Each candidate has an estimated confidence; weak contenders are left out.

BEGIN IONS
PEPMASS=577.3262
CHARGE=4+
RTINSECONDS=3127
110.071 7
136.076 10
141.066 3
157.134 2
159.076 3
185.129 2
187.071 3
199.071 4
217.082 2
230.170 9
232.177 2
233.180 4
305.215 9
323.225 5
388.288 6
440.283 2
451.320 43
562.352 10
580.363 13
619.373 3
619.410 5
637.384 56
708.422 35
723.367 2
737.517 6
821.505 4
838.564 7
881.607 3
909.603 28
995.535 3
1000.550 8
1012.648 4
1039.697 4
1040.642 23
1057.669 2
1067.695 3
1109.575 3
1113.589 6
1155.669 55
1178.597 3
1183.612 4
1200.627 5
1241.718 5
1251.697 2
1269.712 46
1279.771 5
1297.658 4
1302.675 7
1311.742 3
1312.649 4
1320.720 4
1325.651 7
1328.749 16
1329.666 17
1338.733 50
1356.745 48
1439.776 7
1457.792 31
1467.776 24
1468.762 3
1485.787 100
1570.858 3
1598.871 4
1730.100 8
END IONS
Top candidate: (+304.21)-K(+304.21)TAMDNSEIAGEK(+304.21) - near certain, 99%
Precursor error: -0.5 ppm; Intensity explained: 80%; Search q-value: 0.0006; Source protein: MICOS complex subunit Mic60 (Immt, Q3KR86); Position in protein: 209-221; Cleavage: one end was not made by the enzyme
Peak labels: IA-CO internal 157.134, GE-CO internal 159.076, IA internal 185.129, GE internal 187.071, SE-H2O internal 199.071, SE internal 217.082, intact tag 305.215, y1 451.320, y2-H2O 562.352, y2 580.363, y3-H2O 619.373, y3 637.384, y4 708.422, b1 737.517, y5 821.505, b2 838.564, a3 881.607, b3 909.603, a4 1012.648, b4 1040.642, b5 1155.669, a6 1241.718, b6-H2O 1251.697, b6 1269.712, a7 1328.749, b7-H2O 1338.733, b7 1356.745, a8 1457.792, b8-H2O 1467.776, b8-NH3 1468.762, b8 1485.787, b9 1598.871

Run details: Source organism: Rattus norvegicus. Experimental condition: material: hippocampus; time: young adult (8 weeks old at start); tmt mix: ethanol gavage and water gavage rats; fraction: 3. Digested with trypsin. The mass spectrometer was Q Exactive HF.